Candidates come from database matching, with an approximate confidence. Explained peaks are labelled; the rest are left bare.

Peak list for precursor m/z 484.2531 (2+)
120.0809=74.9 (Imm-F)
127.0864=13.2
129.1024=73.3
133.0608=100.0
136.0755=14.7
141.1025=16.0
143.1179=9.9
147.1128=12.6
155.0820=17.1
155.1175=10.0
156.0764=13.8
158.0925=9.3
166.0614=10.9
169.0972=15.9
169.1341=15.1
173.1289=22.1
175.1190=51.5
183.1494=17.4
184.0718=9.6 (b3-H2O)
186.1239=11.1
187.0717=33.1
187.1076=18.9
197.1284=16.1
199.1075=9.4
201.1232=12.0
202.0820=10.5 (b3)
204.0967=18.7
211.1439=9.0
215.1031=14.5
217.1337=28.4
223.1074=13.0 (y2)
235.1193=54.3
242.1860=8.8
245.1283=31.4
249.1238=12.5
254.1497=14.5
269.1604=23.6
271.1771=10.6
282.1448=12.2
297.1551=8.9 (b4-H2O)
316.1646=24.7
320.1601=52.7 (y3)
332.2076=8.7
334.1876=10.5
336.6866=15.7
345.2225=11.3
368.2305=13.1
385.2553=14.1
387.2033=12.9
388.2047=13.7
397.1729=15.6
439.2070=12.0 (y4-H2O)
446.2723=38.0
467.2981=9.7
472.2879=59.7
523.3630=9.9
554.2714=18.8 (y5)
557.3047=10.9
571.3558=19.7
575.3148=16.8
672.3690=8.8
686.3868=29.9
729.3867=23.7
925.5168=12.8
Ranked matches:
#1 GGSLVPHPFG: 70%
Neutral mass: 966.492 Da

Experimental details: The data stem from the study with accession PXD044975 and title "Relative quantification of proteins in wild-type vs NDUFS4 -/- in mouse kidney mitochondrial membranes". Material from Mus musculus was analysed. The study examines how loss of complex I subunit NDUFS4, in a mouse model of Leigh syndrome, affects complex I structure, assembly and function. This dataset gives label-free relative quantification of proteins in kidney mitochondrial membranes from wild-type and ndufs4 knockout littermates, with repeated injections of one sample per genotype. Conditions of this sample: material: kidney mitochondrial membranes; genotype: wild type; health: healthy; time: age 4-5 weeks. Proteins were subjected to digestion with trypsin. Fragment spectra were generated by HCD and measured on Q Exactive HF.